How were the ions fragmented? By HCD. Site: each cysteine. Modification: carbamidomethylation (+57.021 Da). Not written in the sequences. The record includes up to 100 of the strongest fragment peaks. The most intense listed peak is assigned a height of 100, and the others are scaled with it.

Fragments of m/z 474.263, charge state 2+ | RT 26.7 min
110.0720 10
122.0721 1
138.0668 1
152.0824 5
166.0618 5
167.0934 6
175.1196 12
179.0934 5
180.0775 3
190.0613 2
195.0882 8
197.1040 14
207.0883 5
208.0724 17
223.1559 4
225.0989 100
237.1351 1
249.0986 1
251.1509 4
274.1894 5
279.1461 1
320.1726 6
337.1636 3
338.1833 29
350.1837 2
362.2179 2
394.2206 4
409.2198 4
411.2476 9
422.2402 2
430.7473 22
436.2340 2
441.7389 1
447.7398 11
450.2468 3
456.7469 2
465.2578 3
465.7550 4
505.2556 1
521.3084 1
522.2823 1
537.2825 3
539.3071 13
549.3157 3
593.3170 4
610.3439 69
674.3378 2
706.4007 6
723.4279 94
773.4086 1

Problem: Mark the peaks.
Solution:
  175.1196 y1+ +R
  274.1894 y2+ +V
  411.2476 y3+ +H
  539.3071 y4+ +Q
  610.3439 y5+ +A
  723.4279 y6+ +L
  362.2179 y6++
  430.7473 y7++ +H
  225.0989 b2+ +SH
  338.1833 b3+ +L
  409.2198 b4+ +A
  537.2825 b5+ +Q
  674.3378 b6+ +H
  773.4086 b7+ +V
  394.2206 y3-NH3+
  522.2823 y4-NH3+
  593.3170 y5-NH3+
  706.4007 y6-NH3+
  207.0883 b2-H2O+
  320.1726 b3-H2O+
  197.1040 a2+
  465.2578 prec-H2O++
  465.7550 prec-NH3++
  223.1559 int HL-CO
  237.1351 int HV
  251.1509 int HL
  337.1636 int AQH
  436.2340 int AQHV
  450.2468 int HLAQ
  110.0720 immonium H

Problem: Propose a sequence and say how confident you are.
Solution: {"SHLAQHVR": "99%"}

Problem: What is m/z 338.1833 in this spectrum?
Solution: m/z 338.1833 is due to b3+, that is, the first 3 residues (SHL), charge 1+.

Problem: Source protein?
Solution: Zinc finger and SCAN domain-containing protein 26 (ZSCAN26, Q16670), residues 435 to 442.